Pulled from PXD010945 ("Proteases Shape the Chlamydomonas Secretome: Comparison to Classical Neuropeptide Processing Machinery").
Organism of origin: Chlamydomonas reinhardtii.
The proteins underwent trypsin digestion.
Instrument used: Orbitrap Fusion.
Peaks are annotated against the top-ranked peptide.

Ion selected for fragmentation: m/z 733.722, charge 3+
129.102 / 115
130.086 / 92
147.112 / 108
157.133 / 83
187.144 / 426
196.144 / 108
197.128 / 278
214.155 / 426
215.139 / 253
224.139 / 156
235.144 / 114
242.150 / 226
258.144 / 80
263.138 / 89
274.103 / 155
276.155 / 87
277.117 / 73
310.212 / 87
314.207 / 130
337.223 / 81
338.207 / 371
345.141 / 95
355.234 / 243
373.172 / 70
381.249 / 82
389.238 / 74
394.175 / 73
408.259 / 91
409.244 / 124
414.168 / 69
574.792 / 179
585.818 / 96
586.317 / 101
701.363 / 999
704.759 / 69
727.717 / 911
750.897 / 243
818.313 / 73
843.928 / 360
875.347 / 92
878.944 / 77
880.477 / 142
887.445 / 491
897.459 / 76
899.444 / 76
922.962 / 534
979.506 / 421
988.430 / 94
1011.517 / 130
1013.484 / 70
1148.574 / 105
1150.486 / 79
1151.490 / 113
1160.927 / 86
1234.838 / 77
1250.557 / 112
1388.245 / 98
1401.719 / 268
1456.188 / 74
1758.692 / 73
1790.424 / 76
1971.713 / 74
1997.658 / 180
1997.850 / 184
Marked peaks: [(701.363, "y12++"), (727.717, "parent-H2O+++"), (922.962, "y17++"), (887.445, "y16++"), (214.155, "a2+"), (187.144, "internal-TL-CO"), (979.506, "y18++"), (338.207, "b3-NH3+"), (843.928, "y15++"), (197.128, "internal-VP"), (1401.719, "y12+"), (215.139, "internal-TL"), (750.897, "y13++"), (355.234, "b3+"), (242.150, "b2+"), (574.792, "y9++"), (224.139, "b2-H2O+"), (274.103, "internal-SGE"), (880.477, "y7+"), (1011.517, "y8+"), (409.244, "b4-NH3+"), (129.102, "y1-H2O+"), (147.112, "y1+"), (1148.574, "y9+"), (586.317, "b12-H2O++ iso1"), (585.818, "b12-H2O++"), (345.141, "internal-ASGE"), (130.086, "y1-NH3+"), (408.259, "b4-H2O+"), (276.155, "y2+"), (337.223, "b3-H2O+"), (258.144, "y2-H2O+"), (389.238, "y3+"), (373.172, "internal-SGEV")]
Best hit: QLLASGEVPGVHMYTLNLEK, secure
PTMs: none
Chemical formula: C98H159N25O30S
Theoretical neutral mass: 2198.1405 Da
Explained intensity: 76%
Bond coverage: 12 of 19
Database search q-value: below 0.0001
From protein: methylenetetrahydrofolate reductase (NADH) (CHLRE_10g433600v5, A0A2K3DA10)
Protein's organism: Chlamydomonas reinhardtii
Residues the ladder does not order: Q1-L2, G6-E7, P9-V11, Y14-N17